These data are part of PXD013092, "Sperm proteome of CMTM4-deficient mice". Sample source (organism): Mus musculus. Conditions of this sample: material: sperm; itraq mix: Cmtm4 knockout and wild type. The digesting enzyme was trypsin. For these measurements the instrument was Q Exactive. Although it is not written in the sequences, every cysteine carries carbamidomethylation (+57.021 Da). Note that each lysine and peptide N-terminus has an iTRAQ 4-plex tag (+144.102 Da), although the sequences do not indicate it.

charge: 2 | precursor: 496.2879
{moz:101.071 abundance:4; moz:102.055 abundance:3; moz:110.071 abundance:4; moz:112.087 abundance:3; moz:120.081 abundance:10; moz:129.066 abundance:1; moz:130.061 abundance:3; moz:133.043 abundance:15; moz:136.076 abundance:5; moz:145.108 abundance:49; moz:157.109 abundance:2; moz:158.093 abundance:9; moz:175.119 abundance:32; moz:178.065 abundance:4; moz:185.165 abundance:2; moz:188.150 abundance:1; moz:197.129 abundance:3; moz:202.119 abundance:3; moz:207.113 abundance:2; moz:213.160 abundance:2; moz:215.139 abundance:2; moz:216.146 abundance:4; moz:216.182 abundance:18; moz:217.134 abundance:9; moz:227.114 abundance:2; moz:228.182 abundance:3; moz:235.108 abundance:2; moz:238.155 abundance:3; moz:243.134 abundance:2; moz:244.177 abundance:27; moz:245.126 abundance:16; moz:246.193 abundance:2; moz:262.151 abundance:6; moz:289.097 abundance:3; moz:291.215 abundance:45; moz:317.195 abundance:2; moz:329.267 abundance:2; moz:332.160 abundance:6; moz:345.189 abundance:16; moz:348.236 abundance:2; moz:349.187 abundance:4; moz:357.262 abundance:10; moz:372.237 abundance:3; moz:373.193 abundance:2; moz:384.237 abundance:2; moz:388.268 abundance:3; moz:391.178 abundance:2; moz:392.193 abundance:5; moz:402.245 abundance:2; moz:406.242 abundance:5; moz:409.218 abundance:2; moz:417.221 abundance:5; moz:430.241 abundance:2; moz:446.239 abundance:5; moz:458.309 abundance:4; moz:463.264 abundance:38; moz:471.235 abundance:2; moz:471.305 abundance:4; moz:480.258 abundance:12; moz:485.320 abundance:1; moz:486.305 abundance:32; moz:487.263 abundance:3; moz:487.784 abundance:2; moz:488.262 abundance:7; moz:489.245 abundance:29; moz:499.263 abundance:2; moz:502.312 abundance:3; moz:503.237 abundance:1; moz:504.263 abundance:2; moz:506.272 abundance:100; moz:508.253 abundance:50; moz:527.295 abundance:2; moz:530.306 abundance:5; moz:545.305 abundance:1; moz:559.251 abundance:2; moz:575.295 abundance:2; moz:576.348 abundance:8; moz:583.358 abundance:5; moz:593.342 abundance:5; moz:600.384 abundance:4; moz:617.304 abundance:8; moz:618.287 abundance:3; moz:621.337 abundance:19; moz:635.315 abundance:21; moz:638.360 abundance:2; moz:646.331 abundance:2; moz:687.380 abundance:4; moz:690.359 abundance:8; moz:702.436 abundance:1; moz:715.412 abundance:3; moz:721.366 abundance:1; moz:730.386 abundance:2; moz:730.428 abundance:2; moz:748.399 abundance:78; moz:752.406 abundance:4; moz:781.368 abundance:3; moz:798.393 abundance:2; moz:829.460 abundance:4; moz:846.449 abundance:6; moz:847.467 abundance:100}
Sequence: VIEPFSR
Certainty: 99%
Theoretical neutral mass: 990.5620 Da
Precursor error: -0.8 ppm
Share of listed intensity explained: 51%
Cleavages seen: 6 of 6
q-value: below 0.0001
Source protein: 26S proteasome non-ATPase regulatory subunit 11 (Psmd11, Q8BG32)
Neutral mass: 990.561 Da
Assigned peaks: y1 at 175.119; y2 at 262.151; y3 at 409.218; y4 at 506.272; y5 at 635.315; y6 at 748.399; b1 at 244.177; b2 at 357.262; b3 at 486.305; b4 at 583.358; b5 at 730.428; y1-H2O at 157.109; y1-NH3 at 158.093; y2-NH3 at 245.126; y3-NH3 at 392.193; y4-H2O at 488.262; y4-NH3 at 489.245; y5-H2O at 617.304; y5-NH3 at 618.287; y6-H2O at 730.386; a1 at 216.182; a2 at 329.267; a3 at 458.309; a5 at 702.436; internal FS-CO at 207.113; internal IE-CO at 215.139; internal FS at 235.108; internal IE at 243.134; internal PFS at 332.160; imm. E at 102.055; imm. R-NH3 at 112.087; imm. F at 120.081; intact tag at 145.108